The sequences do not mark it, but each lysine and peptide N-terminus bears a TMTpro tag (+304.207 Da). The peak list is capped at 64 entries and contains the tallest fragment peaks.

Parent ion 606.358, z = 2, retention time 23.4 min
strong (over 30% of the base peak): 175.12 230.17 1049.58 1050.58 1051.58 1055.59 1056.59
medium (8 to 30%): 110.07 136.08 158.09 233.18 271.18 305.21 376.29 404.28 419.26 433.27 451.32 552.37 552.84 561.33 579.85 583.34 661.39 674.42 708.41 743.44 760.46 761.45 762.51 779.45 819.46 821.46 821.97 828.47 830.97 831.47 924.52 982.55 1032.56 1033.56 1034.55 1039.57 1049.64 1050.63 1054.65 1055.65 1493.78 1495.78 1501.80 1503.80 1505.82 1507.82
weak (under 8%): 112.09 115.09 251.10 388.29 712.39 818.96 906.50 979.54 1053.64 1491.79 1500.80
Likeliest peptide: QAGLSYIR
Confidence: 99%
Modifications: only the fixed ones
Chemical formula: C48[13C]7H91N13[15N]2O15
Calculated monoisotopic mass: 1210.6995 Da
Backbone bonds with an ion: 7 of 7
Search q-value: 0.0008
Protein: ATP synthase F(1) complex subunit epsilon, mitochondrial (Atp5f1e, P56382)
Protein positions: 7-14
Protein's organism: Mus musculus
Assignments: {"175.12": "y1", "708.41": "y6", "779.45": "y7", "433.27": "b1", "561.33": "b3", "674.42": "b4", "761.45": "b5", "924.52": "b6", "158.09": "y1-NH3", "271.18": "y2-NH3", "743.44": "b5-H2O", "906.50": "b6-H2O", "112.09": "immonium R-NH3", "136.08": "immonium Y", "305.21": "intact tag"}

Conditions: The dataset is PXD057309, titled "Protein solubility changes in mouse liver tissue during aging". Source organism: Mus musculus. Recorded for this sample: run type: fraction series; material: liver; fraction: 40. Digestion enzyme: trypsin. Note that the data were acquired on Orbitrap Exploris 480 with HCD fragmentation.